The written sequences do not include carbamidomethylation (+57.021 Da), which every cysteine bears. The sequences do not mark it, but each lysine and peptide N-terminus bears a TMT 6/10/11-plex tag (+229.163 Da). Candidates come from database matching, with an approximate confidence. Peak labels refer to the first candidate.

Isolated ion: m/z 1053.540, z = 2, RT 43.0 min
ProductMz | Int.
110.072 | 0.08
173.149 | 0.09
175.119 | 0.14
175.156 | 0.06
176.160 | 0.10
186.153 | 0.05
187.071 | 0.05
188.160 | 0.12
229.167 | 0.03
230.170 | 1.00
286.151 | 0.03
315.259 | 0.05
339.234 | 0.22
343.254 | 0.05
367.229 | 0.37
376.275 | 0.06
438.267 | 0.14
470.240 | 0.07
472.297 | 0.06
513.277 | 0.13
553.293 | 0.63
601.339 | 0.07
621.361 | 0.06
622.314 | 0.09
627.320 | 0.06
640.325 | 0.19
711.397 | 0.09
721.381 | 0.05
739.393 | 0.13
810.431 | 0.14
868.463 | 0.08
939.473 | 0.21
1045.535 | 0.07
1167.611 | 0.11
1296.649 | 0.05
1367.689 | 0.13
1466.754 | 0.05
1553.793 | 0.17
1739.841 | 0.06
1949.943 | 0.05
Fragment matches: 230.17 tag ion, 553.29 b3, 367.23 b1, 339.23 a1, 939.47 b7, 640.33 b4, 1553.79 y14, 175.12 y1, 438.27 b2, 810.43 b6, 1367.69 y12, 739.39 b5, 513.28 y4-NH3, 1167.61 y10, 711.40 a5, 622.31 b4-H2O, 868.46 y7, 110.07 imm H, 627.32 y5, 1739.84 y16, 187.07 int(AD), 721.38 b5-H2O, 1466.75 y13, 1296.65 y11, 286.15 y2-NH3
Interpretation: HADSVAELGEQID[-18.0106]NLQR, highly likely
Mods: dehydration on D13; Formula: C86[13C]4H145N26[15N]O31; Explained intensity: 82%; Bond coverage: 10 of 16; Observed mass: 2105.065 Da

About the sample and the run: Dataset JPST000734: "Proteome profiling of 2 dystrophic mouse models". The biological source of the sample is Mus musculus. The enzyme used for digestion was trypsin. Precursors were fragmented using HCD; instrument: Q Exactive.